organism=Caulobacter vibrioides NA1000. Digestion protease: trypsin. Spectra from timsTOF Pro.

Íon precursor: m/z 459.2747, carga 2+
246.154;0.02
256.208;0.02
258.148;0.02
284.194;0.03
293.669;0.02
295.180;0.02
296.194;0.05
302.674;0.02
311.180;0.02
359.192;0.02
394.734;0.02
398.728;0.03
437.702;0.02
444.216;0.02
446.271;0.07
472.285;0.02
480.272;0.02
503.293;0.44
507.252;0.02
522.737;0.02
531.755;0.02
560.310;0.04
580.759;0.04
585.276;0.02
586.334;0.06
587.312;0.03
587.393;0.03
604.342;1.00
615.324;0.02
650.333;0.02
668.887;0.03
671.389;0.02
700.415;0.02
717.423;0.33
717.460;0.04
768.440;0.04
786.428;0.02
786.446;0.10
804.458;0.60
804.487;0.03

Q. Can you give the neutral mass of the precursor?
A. 916.535 Da, where the mass equals 2 times (m/z − 1.00728).

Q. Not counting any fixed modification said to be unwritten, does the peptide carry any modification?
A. No modification to report.

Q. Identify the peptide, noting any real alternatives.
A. LSLTGSLAR
Match probability: 99%
Also possible: none in contention

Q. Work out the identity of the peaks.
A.
246.154  y(2)
293.669  y(6)-H2O 2+
296.194  b(3)-H2O
302.674  y(6) 2+
359.192  SLTG internal
446.271  y(4)
503.293  y(5)
586.334  y(6)-H2O
587.312  y(6)-NH3
604.342  y(6)
717.423  y(7)
786.446  y(8)-H2O
804.458  y(8)

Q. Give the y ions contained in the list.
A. y2, y4, y5, y6, y7 and y8.

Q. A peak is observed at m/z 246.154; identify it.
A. m/z 246.154 is assigned as y(2), that is, the last 2 residues (AR), charge 1+.

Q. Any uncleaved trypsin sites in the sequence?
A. No site was missed.

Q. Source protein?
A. Cation pump-linked membrane protein fixH (fixH, A0A0H3C9G3), residues 106 to 114.